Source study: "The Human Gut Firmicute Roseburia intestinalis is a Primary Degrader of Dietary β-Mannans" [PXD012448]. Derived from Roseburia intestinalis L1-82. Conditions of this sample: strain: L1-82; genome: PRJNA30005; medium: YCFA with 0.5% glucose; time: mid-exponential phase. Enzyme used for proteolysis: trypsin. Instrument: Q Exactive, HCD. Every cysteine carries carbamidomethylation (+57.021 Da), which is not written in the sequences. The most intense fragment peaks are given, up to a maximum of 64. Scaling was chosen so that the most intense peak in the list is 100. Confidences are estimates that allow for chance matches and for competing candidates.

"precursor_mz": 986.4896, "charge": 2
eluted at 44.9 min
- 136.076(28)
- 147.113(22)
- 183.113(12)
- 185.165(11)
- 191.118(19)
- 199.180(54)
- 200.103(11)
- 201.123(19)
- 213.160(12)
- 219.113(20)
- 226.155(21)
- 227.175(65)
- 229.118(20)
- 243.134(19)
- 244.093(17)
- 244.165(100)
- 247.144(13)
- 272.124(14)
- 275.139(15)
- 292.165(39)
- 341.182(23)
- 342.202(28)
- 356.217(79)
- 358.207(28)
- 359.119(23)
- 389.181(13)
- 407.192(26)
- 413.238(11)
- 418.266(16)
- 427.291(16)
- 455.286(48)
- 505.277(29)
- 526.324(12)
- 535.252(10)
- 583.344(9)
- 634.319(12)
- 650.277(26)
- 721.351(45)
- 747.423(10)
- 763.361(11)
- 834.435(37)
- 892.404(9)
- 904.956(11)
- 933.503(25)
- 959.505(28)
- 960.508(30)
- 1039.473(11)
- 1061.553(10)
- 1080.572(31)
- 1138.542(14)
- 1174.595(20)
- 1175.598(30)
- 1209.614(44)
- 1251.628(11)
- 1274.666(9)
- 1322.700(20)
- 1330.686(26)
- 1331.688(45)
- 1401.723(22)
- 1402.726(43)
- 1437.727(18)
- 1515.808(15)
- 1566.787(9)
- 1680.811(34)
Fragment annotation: 147.113 y1+; 244.165 y2+; 358.207 y3+; 505.277 y4+; 634.319 y5+; 721.351 y6+; 834.435 y7+; 933.503 y8+; 1080.572 y9+; 1209.614 y10+; 1322.700 y11+; 1437.727 y12+; 1680.811 y14+; 904.956 y15++; 292.165 b2+; 407.192 b3+; 535.252 b4+; 650.277 b5+; 763.361 b6+; 892.404 b7+; 1039.473 b8+; 1138.542 b9+; 1251.628 b10+; 226.155 y2-H2O+; 341.182 y3-NH3+; 275.139 b2-NH3+; 389.181 b3-H2O+; 183.113 int(IS-H2O); 185.165 int(VI-CO); 201.123 int(IS); 213.160 int(VI); 229.118 int(DI); 243.134 int(IE); 244.093 int(DQ); 247.144 int(FV); 359.119 int(DQD); 136.076 imm Y
Top hit: YKDQDIEFVISEFNPK
Probability correct: 99%
Not ruled out: none in contention
Molecular formula: C91H134N20O29; Precursor mass error: +1.1 ppm; Intensity explained: 55%; Cleavages seen: 15 of 15; Species: Roseburia intestinalis; Observed mass: 1970.965 Da; Residues the ladder does not order: none
Likely also present: LIEVIAGVNTPDETVSAIK [z=2] - 227.175 b2+; 356.217 b3+; 418.266 y4+; 455.286 b4+; 747.423 y7+; 959.505 y9+; 1174.595 y11+; 1330.686 y13+; 1401.723 y14+